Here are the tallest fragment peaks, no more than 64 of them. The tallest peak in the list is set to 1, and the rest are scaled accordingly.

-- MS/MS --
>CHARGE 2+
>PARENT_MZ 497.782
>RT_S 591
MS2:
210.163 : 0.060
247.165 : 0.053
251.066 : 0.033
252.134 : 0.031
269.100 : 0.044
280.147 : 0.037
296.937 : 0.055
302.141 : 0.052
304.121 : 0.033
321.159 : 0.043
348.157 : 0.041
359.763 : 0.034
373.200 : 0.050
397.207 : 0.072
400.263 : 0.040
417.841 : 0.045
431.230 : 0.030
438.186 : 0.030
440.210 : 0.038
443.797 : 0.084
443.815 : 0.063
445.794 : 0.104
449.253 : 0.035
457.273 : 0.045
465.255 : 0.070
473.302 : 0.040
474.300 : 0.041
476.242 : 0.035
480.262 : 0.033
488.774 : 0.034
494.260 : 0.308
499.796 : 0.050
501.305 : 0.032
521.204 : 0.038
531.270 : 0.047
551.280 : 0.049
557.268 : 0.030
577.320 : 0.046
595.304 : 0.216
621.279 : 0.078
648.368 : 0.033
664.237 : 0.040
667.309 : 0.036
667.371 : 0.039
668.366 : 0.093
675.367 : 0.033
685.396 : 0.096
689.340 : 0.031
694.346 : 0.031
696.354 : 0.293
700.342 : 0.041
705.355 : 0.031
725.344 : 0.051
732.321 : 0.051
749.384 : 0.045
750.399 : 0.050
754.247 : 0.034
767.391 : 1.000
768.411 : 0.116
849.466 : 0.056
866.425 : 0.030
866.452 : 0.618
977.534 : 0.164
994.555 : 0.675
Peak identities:
y3 397.207
y4 494.260
y5 595.304
y6 696.354
y7 767.391
y8 866.452
b4 400.263
b5 501.305
b7 685.396
y4-H2O 476.242
y7-H2O 749.384
b2-H2O 210.163
b7-H2O 667.371
b7-NH3 668.366
p-H2O++ 488.774
p 994.555
PSY internal 348.157
Interpretation: KVATTPSYK (0.99)
Matched intensity: 62% | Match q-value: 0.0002 | Organism: Caulobacter vibrioides | Measured neutral mass: 993.549 Da | Order not fixed by the main ion series: Y8-K9

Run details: In terms of species, the sample is from Caulobacter vibrioides NA1000. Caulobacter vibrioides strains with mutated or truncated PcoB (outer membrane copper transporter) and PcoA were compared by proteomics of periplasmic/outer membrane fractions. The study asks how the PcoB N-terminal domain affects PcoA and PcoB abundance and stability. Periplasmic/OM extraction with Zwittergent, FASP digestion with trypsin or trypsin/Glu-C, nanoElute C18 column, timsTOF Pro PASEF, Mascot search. Experimental condition: strain: NA1000; medium: PYE. Proteins were proteolysed with trypsin. Instrument = timsTOF Pro.